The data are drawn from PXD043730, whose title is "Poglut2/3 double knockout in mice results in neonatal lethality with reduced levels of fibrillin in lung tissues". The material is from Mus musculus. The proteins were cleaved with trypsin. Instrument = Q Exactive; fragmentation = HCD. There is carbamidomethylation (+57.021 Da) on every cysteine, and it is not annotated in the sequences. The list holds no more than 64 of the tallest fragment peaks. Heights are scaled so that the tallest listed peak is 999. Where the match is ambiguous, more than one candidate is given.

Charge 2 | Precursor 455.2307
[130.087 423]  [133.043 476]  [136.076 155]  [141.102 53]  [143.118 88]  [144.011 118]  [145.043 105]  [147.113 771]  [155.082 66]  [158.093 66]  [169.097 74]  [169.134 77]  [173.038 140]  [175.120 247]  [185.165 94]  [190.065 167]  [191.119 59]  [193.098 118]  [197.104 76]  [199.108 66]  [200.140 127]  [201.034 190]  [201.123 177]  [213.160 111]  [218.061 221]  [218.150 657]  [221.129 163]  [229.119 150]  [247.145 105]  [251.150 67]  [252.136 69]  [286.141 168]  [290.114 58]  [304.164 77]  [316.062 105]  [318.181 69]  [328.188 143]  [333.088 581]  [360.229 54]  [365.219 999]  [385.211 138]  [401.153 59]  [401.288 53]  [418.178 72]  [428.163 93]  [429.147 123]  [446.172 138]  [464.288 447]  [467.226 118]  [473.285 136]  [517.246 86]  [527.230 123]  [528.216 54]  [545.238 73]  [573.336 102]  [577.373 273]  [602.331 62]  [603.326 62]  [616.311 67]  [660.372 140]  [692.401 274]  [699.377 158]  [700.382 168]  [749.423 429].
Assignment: CGDLVFAK, 99%
Mods: only the fixed ones
Mass error: +4.7 ppm
Intensity explained: 68%
Bonds covered: 7 of 7
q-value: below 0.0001
Protein match: Hepatoma-derived growth factor (Hdgf, P51859)
Position in protein: 12-19
Stretches of unproven order: none
Fragment annotation:
[130.087 423][y1-NH3]  [133.043 476][a1]  [136.076 155][n/a]  [141.102 53][n/a]  [143.118 88][n/a]  [144.011 118][n/a]  [145.043 105][n/a]  [147.113 771][y1]  [155.082 66][n/a]  [158.093 66][n/a]  [169.097 74][n/a]  [169.134 77][n/a]  [173.038 140][n/a]  [175.120 247][n/a]  [185.165 94][int(LV-CO)]  [190.065 167][a2]  [191.119 59][n/a]  [193.098 118][n/a]  [197.104 76][n/a]  [199.108 66][n/a]  [200.140 127][y2-H2O]  [201.034 190][n/a]  [201.123 177][y2-NH3]  [213.160 111][int(LV)]  [218.061 221][b2]  [218.150 657][y2]  [221.129 163][n/a]  [229.119 150][int(DL)]  [247.145 105][int(VF)]  [251.150 67][n/a]  [252.136 69][n/a]  [286.141 168][int(GDL)]  [290.114 58][n/a]  [304.164 77][n/a]  [316.062 105][n/a]  [318.181 69][int(VFA)]  [328.188 143][int(DLV)]  [333.088 581][b3]  [360.229 54][int(LVF)]  [365.219 999][y3]  [385.211 138][int(GDLV)]  [401.153 59][n/a]  [401.288 53][n/a]  [418.178 72][a4]  [428.163 93][b4-H2O]  [429.147 123][n/a]  [446.172 138][b4]  [464.288 447][y4]  [467.226 118][n/a]  [473.285 136][n/a]  [517.246 86][a5]  [527.230 123][b5-H2O]  [528.216 54][n/a]  [545.238 73][b5]  [573.336 102][n/a]  [577.373 273][y5]  [602.331 62][n/a]  [603.326 62][n/a]  [616.311 67][n/a]  [660.372 140][n/a]  [692.401 274][y6]  [699.377 158][n/a]  [700.382 168][n/a]  [749.423 429][y7].